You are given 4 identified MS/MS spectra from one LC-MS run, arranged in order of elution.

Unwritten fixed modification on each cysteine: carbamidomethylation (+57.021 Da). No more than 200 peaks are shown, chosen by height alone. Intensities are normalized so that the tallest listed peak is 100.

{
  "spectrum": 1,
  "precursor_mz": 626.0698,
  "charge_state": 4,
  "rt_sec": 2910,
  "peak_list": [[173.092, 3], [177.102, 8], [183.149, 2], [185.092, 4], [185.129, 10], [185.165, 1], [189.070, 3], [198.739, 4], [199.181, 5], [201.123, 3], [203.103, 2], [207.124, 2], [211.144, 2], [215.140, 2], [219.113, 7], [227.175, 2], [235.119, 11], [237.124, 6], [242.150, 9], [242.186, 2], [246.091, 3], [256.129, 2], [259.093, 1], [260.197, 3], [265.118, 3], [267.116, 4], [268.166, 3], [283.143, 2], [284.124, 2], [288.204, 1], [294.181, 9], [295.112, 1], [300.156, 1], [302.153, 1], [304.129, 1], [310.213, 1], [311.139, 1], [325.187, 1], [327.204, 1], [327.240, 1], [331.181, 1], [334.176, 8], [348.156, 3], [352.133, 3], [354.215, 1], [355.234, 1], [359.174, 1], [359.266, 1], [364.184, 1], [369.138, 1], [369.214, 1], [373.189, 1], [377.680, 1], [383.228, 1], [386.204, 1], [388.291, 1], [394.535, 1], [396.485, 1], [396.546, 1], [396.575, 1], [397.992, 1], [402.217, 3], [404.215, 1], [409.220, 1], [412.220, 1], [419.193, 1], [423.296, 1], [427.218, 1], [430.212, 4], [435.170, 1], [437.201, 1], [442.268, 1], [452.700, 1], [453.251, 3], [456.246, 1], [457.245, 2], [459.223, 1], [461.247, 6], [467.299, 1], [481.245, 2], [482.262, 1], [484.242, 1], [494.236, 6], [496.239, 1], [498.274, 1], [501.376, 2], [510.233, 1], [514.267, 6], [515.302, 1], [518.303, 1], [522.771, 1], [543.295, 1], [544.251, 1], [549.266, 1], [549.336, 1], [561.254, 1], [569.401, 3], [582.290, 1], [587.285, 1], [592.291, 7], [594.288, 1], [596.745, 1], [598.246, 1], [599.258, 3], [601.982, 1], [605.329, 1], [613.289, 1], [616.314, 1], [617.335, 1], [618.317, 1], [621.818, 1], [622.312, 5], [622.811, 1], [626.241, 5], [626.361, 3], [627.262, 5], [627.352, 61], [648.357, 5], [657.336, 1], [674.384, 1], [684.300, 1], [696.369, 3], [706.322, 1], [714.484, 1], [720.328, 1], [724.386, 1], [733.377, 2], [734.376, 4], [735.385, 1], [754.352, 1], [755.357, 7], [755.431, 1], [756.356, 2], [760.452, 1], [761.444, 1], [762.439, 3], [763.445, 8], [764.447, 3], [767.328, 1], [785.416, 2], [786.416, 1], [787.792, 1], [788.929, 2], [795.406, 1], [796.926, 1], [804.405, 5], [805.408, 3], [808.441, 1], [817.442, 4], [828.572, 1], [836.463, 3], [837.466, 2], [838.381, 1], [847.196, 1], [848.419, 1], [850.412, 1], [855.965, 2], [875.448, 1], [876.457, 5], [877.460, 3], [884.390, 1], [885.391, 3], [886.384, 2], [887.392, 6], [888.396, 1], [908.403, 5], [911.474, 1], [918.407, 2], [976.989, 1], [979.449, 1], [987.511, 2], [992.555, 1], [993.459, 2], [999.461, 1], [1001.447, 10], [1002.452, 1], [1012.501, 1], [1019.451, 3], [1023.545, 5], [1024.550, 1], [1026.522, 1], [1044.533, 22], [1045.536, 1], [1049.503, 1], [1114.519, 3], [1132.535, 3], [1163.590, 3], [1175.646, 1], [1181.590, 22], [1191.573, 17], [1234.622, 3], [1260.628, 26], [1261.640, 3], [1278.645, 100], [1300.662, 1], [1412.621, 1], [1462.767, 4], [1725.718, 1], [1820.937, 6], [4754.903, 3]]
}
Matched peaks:
m/z 260.20: y2 +IK
m/z 648.36: y6
m/z 785.42: y7 +H
m/z 987.51: y9 +TT
m/z 1044.53: y10 +G
m/z 522.77: y10^2
m/z 1181.59: y11 +H
m/z 394.54: y11^3
m/z 1278.65: y12 +P
m/z 696.37: y13^2 +I
m/z 1462.77: y14 +A
m/z 1820.94: y18
m/z 185.13: b2 +IA
m/z 242.19: y2-H2O
m/z 1026.52: y10-H2O
m/z 1163.59: y11-H2O
m/z 582.29: y11-H2O^2
m/z 1260.63: y12-H2O
m/z 1049.50: y20-NH3^2
m/z 268.17: b3-H2O
m/z 369.21: b4-H2O
m/z 908.40: b9-H2O
m/z 621.82: prec-NH3^4
m/z 173.09: internal-AT
m/z 183.15: internal-IP-CO
m/z 185.09: internal-TT-H2O
m/z 189.07: internal-MG
m/z 203.10: internal-TT
m/z 207.12: internal-PH-CO
m/z 211.14: internal-IP
m/z 215.14: internal-TI
m/z 235.12: internal-PH
m/z 237.12: internal-TY-CO
m/z 242.15: internal-GLA
m/z 246.09: internal-GMG
m/z 265.12: internal-TY
m/z 267.12: internal-YM-CO
m/z 295.11: internal-YM
m/z 302.15: internal-MGL
m/z 352.13: internal-YMG
m/z 355.23: internal-GLAI
m/z 359.17: internal-GMGL
m/z 373.19: internal-MGLA
m/z 437.20: internal-ATTY
m/z 786.42: y7 isotope
m/z 1045.54: y10 isotope
m/z 1261.64: y12-H2O isotope
Proposed sequence: IATTYMGMGLAIPHGTTHGTETIK [90%]
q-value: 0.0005
Apparently also in the isolation window: VHEQPYMIAATDLEGAK, charge 3, m/z 624.98; its peaks: y4 404.22, b4 494.24, y7 733.38, b6 754.35, y8 804.41, y9 875.45, b7 885.39

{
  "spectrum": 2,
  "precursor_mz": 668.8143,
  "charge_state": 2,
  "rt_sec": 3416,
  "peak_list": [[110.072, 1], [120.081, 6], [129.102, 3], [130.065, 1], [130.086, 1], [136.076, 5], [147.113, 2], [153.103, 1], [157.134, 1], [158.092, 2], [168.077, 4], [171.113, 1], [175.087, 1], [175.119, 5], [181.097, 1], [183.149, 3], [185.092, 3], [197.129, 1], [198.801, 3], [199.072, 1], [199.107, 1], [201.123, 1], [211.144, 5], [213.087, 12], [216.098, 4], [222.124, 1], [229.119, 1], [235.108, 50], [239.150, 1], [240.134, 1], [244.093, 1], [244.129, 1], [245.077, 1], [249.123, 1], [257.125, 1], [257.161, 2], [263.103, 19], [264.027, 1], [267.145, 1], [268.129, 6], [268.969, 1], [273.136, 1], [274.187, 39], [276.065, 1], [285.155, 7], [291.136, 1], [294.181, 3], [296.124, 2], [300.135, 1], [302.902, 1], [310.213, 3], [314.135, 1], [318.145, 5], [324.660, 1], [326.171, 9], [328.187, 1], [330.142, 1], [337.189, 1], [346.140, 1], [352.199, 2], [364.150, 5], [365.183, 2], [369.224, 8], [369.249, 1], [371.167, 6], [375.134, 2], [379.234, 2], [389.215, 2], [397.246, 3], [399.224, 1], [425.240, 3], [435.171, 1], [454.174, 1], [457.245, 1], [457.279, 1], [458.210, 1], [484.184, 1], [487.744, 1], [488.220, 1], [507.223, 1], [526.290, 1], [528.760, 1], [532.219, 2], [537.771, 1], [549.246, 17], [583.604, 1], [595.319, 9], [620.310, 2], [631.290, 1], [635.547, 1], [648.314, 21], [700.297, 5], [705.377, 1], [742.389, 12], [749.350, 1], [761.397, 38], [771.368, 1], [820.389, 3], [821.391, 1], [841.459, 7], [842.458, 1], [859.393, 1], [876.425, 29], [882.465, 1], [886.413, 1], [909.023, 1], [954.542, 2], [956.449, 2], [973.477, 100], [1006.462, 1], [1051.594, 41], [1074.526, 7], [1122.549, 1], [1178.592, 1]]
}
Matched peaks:
m/z 175.12: y1 +R
m/z 274.19: y2 +V
m/z 389.22: y3 +D
m/z 549.25: y4 +C
m/z 648.31: y5 +V
m/z 324.66: y5^2
m/z 761.40: y6 +L
m/z 876.43: y7 +D
m/z 973.48: y8 +P
m/z 1074.53: y9 +T
m/z 537.77: y9^2
m/z 263.10: b2 +DF
m/z 364.15: b3 +T
m/z 158.09: y1-NH3
m/z 257.16: y2-NH3
m/z 532.22: y4-NH3
m/z 631.29: y5-NH3
m/z 859.39: y7-NH3
m/z 956.45: y8-NH3
m/z 528.76: y9-H2O^2
m/z 346.14: b3-H2O
m/z 235.11: a2
m/z 171.11: internal-TP-CO
m/z 181.10: internal-TP-H2O
m/z 185.09: internal-PD-CO
m/z 199.11: internal-TP
m/z 201.12: internal-DL-CO
m/z 213.09: internal-PD
m/z 229.12: internal-DL
m/z 249.12: internal-FT
m/z 276.07: internal-CD
m/z 296.12: internal-TPD-H2O
m/z 314.14: internal-TPD
m/z 326.17: internal-PDL
m/z 328.19: internal-DLV
m/z 375.13: internal-VCD
m/z 425.24: internal-PDLV
m/z 488.22: internal-DLVC
m/z 700.30: internal-PDLVCD
m/z 120.08: immonium F
Proposed sequence: DFTPDLVCDVR [99%]
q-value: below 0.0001
Apparently also in the isolation window: TNNWAEYYFK, charge 2, m/z 668.30; its peaks: y1 147.11, b2 216.10, y2 294.18, b3 330.14, y3 457.25, y4 620.31, y5 749.35, y6 820.39, y7 1006.46

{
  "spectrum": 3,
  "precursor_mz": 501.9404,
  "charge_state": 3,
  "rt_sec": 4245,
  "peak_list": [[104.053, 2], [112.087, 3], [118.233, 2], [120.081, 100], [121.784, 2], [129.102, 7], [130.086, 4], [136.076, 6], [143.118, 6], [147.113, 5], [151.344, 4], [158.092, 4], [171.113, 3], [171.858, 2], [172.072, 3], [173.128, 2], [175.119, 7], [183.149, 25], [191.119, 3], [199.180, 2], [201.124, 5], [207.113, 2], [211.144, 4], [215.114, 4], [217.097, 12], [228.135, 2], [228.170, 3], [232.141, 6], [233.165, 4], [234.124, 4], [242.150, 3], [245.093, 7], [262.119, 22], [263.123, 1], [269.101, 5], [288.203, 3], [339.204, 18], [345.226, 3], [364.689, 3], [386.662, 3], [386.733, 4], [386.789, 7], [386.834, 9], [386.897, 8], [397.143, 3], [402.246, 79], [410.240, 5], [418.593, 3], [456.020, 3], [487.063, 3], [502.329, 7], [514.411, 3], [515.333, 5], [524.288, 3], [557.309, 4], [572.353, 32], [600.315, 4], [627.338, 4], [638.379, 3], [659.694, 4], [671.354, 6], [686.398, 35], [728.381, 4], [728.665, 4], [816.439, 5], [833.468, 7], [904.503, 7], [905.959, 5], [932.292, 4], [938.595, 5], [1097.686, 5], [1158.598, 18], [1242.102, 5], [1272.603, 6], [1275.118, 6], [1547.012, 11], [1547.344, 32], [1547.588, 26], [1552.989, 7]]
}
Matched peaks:
m/z 175.12: y1 +R
m/z 232.14: y2 +G
m/z 345.23: y3 +I
m/z 402.25: y4 +G
m/z 515.33: y5 +L
m/z 572.35: y6 +G
m/z 686.40: y7 +N
m/z 833.47: y8 +F
m/z 904.50: y9 +A
m/z 262.12: b2 +FN
m/z 600.32: b5 +PIQ
m/z 671.35: b6 +A
m/z 158.09: y1-NH3
m/z 215.11: y2-NH3
m/z 816.44: y8-NH3
m/z 245.09: b2-NH3
m/z 234.12: a2
m/z 143.12: internal-GL-CO
m/z 171.11: internal-GL
m/z 172.07: internal-NG
m/z 183.15: internal-PI-CO
m/z 211.14: internal-PI
m/z 228.14: internal-GLG
m/z 242.15: internal-IQ
m/z 339.20: internal-PIQ
m/z 410.24: internal-PIQA
m/z 557.31: internal-PIQAF
m/z 112.09: immonium R-NH3
m/z 120.08: immonium F
m/z 263.12: b2 isotope
Proposed sequence: FNPIQAFNGLGIGR [99%]
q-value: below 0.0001

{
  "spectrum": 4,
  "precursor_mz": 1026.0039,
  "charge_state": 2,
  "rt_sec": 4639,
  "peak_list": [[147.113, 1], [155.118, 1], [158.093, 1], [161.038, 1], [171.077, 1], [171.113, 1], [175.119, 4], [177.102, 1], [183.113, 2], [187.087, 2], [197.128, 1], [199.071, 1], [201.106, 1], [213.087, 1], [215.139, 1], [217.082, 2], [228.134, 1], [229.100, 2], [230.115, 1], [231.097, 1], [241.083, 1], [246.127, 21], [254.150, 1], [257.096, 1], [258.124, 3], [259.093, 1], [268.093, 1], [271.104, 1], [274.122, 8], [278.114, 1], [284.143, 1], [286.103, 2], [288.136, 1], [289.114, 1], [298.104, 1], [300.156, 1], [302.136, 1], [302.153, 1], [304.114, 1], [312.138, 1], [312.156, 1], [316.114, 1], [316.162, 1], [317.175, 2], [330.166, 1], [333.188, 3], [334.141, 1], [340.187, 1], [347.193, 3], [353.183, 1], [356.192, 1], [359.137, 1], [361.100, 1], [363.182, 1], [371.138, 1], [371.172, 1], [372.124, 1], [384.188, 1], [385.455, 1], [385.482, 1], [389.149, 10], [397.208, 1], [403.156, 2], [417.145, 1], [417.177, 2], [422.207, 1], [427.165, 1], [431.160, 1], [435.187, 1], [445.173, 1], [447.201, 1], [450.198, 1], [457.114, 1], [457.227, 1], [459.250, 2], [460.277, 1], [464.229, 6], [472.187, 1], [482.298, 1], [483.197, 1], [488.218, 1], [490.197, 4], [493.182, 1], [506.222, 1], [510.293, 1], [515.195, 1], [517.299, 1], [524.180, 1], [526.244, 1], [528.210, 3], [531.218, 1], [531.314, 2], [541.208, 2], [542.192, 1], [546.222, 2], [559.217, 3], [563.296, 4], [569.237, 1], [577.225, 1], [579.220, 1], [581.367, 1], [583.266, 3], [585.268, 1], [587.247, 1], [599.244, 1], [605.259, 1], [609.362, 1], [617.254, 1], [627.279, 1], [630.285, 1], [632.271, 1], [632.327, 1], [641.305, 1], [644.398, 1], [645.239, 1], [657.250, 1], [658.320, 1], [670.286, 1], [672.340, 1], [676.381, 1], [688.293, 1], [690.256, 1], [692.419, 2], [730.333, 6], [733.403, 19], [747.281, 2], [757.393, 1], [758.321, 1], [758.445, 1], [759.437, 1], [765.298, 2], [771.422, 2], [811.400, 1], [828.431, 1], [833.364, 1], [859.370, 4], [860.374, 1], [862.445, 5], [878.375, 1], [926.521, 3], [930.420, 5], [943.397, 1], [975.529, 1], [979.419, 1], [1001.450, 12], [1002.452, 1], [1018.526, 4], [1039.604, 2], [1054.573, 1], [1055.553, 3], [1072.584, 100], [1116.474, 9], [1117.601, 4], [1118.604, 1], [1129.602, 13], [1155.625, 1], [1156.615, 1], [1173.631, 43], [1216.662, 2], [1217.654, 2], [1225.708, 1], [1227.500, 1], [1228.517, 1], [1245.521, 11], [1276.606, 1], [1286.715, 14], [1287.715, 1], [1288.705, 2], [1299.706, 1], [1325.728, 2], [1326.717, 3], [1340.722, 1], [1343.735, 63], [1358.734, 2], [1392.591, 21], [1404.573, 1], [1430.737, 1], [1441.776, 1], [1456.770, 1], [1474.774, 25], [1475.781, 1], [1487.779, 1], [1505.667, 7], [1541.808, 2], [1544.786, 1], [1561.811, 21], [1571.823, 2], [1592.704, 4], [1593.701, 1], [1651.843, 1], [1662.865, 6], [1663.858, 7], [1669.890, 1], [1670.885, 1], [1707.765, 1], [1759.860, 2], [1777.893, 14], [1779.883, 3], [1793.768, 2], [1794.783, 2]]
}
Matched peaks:
m/z 175.12: y1 +R
m/z 333.19: y3 +GT
m/z 464.23: y4 +M
m/z 563.30: y5 +V
m/z 676.38: y6 +L
m/z 733.40: y7 +G
m/z 862.45: y8 +E
m/z 975.53: y9 +L
m/z 1072.58: y10 +P
m/z 1173.63: y11 +T
m/z 1286.72: y12 +L
m/z 1343.74: y13 +G
m/z 1474.77: y14 +M
m/z 1561.81: y15 +S
m/z 1662.87: y16 +T
m/z 1777.89: y17 +D
m/z 274.12: b2 +CI
m/z 389.15: b3 +D
m/z 490.20: b4 +T
m/z 577.23: b5 +S
m/z 765.30: b7 +MG
m/z 878.38: b8 +L
m/z 979.42: b9 +T
m/z 158.09: y1-NH3
m/z 316.16: y3-NH3
m/z 447.20: y4-NH3
m/z 1054.57: y10-H2O
m/z 1055.55: y10-NH3
m/z 1155.63: y11-H2O
m/z 1325.73: y13-H2O
m/z 1326.72: y13-NH3
m/z 1456.77: y14-H2O
m/z 1544.79: y15-NH3
m/z 1759.86: y17-H2O
m/z 371.14: b3-H2O
m/z 472.19: b4-H2O
m/z 559.22: b5-H2O
m/z 690.26: b6-H2O
m/z 747.28: b7-H2O
m/z 246.13: a2
m/z 171.11: internal-GL
m/z 197.13: internal-LT-H2O
m/z 199.07: internal-DT-H2O
m/z 215.14: internal-LT
m/z 217.08: internal-DT
m/z 286.10: internal-DTS-H2O
m/z 288.14: internal-VMG
m/z 300.16: internal-LEG
m/z 302.15: internal-MGL
m/z 304.11: internal-DTS
m/z 312.16: internal-IDT-H2O
m/z 330.17: internal-IDT
m/z 340.19: internal-PLE
m/z 397.21: internal-PLEG
m/z 510.29: internal-PLEGL
m/z 609.36: internal-PLEGLV
m/z 1287.72: y12 isotope
m/z 1475.78: y14 isotope
m/z 1663.86: y16 isotope
Proposed sequence: CIDTSMGLTPLEGLVMGTR [99%]
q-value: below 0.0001

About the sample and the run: Experimental condition: organism: Treponema phagedenis; material: cell pellet. Digestion: trypsin. These spectra were measured on Q Exactive.